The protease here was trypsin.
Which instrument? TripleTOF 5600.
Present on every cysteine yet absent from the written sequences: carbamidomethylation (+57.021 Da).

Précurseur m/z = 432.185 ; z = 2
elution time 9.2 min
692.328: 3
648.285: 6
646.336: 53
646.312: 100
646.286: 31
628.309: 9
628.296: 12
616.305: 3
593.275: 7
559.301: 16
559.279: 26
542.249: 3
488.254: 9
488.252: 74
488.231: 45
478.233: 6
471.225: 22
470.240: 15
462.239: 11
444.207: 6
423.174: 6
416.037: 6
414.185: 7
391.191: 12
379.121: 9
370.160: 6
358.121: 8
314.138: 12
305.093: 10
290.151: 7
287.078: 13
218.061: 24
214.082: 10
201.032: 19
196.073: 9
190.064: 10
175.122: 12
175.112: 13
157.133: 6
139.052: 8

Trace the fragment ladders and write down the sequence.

A precursor at m/z 432.185 with charge 2+ means a neutral mass of 862.355 Da.

y ladder, starting at 19.018 for water plus a proton, read from the C-terminus:
y1 175.122: +156.104 = R
y2 290.151: +115.029 = D
y3 391.191: +101.040 = T
y4 488.252: +97.061 = P
y5 559.279: +71.027 = A
y6 646.312: +87.033 = S
Gap between the last y ion and the whole peptide (MH+): 217.05 = a mass that would fit C(+57.02) + G

Reading the b ions from the N-terminus, with a proton (1.007) as the start:
b2 218.061: +217.054 = a mass that would fit C(+57.02) + G
b3 305.093: +87.032 = S

That gives <217.054>SAPTDR; these steps do not settle the rest.

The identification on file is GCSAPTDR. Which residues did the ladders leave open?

217.054 = GC(cam) (calculated 217.052)
The peptide's calculated mass is 862.360 Da.

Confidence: 99%
Fragment matches:
mz,ion
175.122,y1
290.151,y2
391.191,y3
488.252,y4
559.279,y5
646.312,y6
218.061,b2
305.093,b3
470.240,y4-H2O
471.225,y4-NH3
542.249,y5-NH3
628.309,y6-H2O
287.078,b3-H2O
358.121,b4-H2O
190.064,a2
423.174,prec-H2O^2
314.138,int PTD